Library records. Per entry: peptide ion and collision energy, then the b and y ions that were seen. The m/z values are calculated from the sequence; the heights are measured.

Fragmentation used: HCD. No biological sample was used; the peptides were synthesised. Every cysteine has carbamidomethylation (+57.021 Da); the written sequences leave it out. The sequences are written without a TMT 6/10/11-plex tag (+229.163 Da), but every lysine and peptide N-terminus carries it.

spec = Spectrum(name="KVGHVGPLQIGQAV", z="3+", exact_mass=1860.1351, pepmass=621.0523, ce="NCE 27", peak_list=[
    (118.086, 6, "y1"),
    (189.123, 16, "y2"),
    (317.182, 5, "y3"),
    (374.203, 4, "y4"),
    (440.792, 5, "b4++"),
    (490.326, 9, "b5++"),
    (518.837, 11, "b6++"),
    (567.363, 5, "b7++"),
    (623.905, 24, "b8++"),
    (687.935, 100, "b9++"),
    (744.477, 40, "b10++"),
    (772.987, 42, "b11++"),
    (837.017, 28, "b12++"),
    (872.535, 6, "b13++"),
    (880.577, 1, "b4"),
    (979.645, 1, "b5")
])

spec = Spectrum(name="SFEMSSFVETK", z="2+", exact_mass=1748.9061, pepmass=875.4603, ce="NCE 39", peak_list=[
    (317.202, 63, "b1"),
    (376.276, 64, "y1"),
    (464.271, 31, "b2"),
    (477.323, 82, "y2"),
    (593.313, 100, "b3"),
    (606.366, 51, "y3"),
    (705.434, 30, "y4"),
    (724.354, 41, "b4"),
    (811.386, 32, "b5"),
    (852.503, 20, "y5"),
    (898.418, 42, "b6"),
    (939.535, 20, "y6"),
    (1026.567, 23, "y7"),
    (1045.486, 34, "b7"),
    (1144.555, 28, "b8"),
    (1157.607, 18, "y8"),
    (1273.597, 22, "b9"),
    (1286.650, 7, "y9"),
    (1374.645, 6, "b10"),
    (1433.718, 6, "y10")
])

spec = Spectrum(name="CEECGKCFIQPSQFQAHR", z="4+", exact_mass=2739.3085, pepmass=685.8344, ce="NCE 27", peak_list=[
    (175.119, 13, "y1"),
    (312.178, 8, "y2"),
    (329.675, 5, "y5++"),
    (383.215, 12, "y3"),
    (393.704, 4, "y6++"),
    (485.746, 68, "y8++"),
    (511.274, 16, "y4"),
    (519.243, 7, "b2"),
    (549.776, 6, "y9++"),
    (611.802, 61, "b6++"),
    (648.286, 16, "b3"),
    (658.342, 35, "y5"),
    (679.852, 3, "y11++"),
    (691.817, 84, "b7++"),
    (765.351, 93, "b8++"),
    (786.401, 21, "y6"),
    (821.893, 92, "b9++"),
    (873.433, 12, "y7"),
    (885.922, 99, "b10++"),
    (970.485, 100, "y8"),
    (1041.994, 4, "b13++"),
    (1098.544, 10, "y9")
])

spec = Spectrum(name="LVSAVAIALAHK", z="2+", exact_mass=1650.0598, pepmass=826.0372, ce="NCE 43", peak_list=[
    (343.254, 87, "b1"),
    (376.276, 100, "y1"),
    (442.323, 49, "b2"),
    (513.335, 82, "y2"),
    (529.355, 52, "b3"),
    (584.372, 47, "y3"),
    (600.392, 67, "b4"),
    (697.456, 25, "y4"),
    (699.460, 68, "b5"),
    (768.493, 28, "y5"),
    (770.497, 75, "b6"),
    (881.577, 11, "y6"),
    (883.581, 32, "b7"),
    (952.614, 16, "y7"),
    (954.619, 36, "b8"),
    (1051.682, 3, "y8"),
    (1067.703, 10, "b9"),
    (1122.720, 3, "y9"),
    (1138.740, 5, "b10"),
    (1209.752, 8, "y10"),
    (1308.820, 6, "y11")
])

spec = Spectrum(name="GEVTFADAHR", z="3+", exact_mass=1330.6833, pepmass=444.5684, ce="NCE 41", peak_list=[
    (156.593, 3, "y2++"),
    (175.119, 36, "y1"),
    (287.192, 13, "b1"),
    (312.178, 6, "y2"),
    (383.215, 44, "y3"),
    (416.234, 100, "b2"),
    (498.242, 22, "y4"),
    (515.303, 44, "b3"),
    (569.279, 21, "y5"),
    (616.350, 24, "b4"),
    (716.347, 10, "y6")
])